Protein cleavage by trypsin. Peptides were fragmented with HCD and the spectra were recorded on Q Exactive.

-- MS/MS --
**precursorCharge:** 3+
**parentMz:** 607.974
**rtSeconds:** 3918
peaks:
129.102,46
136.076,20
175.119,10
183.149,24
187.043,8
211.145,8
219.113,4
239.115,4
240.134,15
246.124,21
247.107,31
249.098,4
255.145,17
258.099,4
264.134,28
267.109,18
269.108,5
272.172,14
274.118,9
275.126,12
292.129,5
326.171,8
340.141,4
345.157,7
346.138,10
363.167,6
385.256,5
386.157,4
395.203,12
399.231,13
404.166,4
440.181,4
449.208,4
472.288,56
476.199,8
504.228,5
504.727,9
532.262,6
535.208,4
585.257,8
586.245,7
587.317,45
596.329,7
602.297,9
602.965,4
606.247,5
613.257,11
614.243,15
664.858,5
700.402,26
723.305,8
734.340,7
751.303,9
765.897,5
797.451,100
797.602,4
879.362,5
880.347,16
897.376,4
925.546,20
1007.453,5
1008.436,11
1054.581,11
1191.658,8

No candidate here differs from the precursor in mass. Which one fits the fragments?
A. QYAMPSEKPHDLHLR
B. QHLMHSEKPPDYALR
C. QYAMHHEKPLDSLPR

Answer: C (QYAMHHEKPLDSLPR). Matches among the b and y ions: 5 for A, 2 for B and 17 for C.

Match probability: 99%
Fragment assignments: immonium Y 136.076 | y1+ 175.119 | int PL-CO 183.149 | int PL 211.145 | int HE-CO 239.115 | int HE-H2O 249.098 | y2-NH3+ 255.145 | a2+ 264.134 | int HE 267.109 | int MH 269.108 | y2+ 272.172 | b2-H2O+ 274.118 | int HH 275.126 | b2+ 292.129 | int PLD 326.171 | b3-H2O+ 345.157 | b3-NH3+ 346.138 | b3+ 363.167 | y3+ 385.256 | int HHE-H2O 386.157 | int HEK 395.203 | y7++ 399.231 | int HHE 404.166 | b7-H2O++ 440.181 | y4+ 472.288 | b4-H2O+ 476.199 | b8-H2O++ 504.228 | b8-NH3++ 504.727 | int HHEK 532.262 | int MHHE 535.208 | y5+ 587.317 | y10++ 596.329 | parent-NH3+++ 602.297 | b5-H2O+ 613.257 | b5-NH3+ 614.243 | y11++ 664.858 | y6+ 700.402 | b6-NH3+ 751.303 | y13++ 765.897 | y7+ 797.451 | b7-H2O+ 879.362 | b7-NH3+ 880.347 | b7+ 897.376 | y8+ 925.546 | b8-H2O+ 1007.453 | b8-NH3+ 1008.436 | y9+ 1054.581 | y10+ 1191.658